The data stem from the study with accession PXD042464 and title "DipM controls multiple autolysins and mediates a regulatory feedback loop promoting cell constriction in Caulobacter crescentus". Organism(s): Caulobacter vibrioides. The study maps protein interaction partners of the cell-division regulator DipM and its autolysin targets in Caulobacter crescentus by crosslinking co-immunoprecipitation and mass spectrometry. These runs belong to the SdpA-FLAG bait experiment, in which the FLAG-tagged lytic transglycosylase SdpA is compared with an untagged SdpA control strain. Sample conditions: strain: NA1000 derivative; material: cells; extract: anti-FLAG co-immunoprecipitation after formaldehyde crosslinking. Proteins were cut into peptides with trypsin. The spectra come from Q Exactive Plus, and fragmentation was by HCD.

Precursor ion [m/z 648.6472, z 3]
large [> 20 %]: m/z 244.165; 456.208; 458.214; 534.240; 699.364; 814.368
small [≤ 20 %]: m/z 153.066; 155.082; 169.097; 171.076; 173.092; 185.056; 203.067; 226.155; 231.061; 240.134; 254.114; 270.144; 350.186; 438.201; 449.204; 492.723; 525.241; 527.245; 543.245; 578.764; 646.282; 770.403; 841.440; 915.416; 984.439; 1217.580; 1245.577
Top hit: DDSTRAPATSTAAPATADPK
Estimated probability: 90%
Theoretical neutral mass: 1942.9232 Da
Precursor mass error: -1.8 ppm
Matched intensity: 85%
Cleavages seen: 8 of 19
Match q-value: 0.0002
Protein: Phosphate import ATP-binding protein PstB (pstB, B8GYG4)
Peptide ends: one end was not made by the enzyme
Explained peaks: {"y2": 244.165, "y7": 699.364, "y7++": 350.186, "y8": 770.403, "y9": 841.440, "b2": 231.061, "b6": 646.282, "b8": 814.368, "b9": 915.416, "b9++": 458.214, "b13": 1245.577, "y2-H2O": 226.155, "b9-H2O++": 449.204, "b10-H2O": 984.439, "b10-H2O++": 492.723, "b11-H2O++": 543.245, "b12-H2O++": 578.764, "a2": 203.067, "a13": 1217.580, "int AT-H2O": 155.082, "int AP": 169.097, "int AT": 173.092, "int APA": 240.134, "int PAT": 270.144, "int PATAD": 456.208}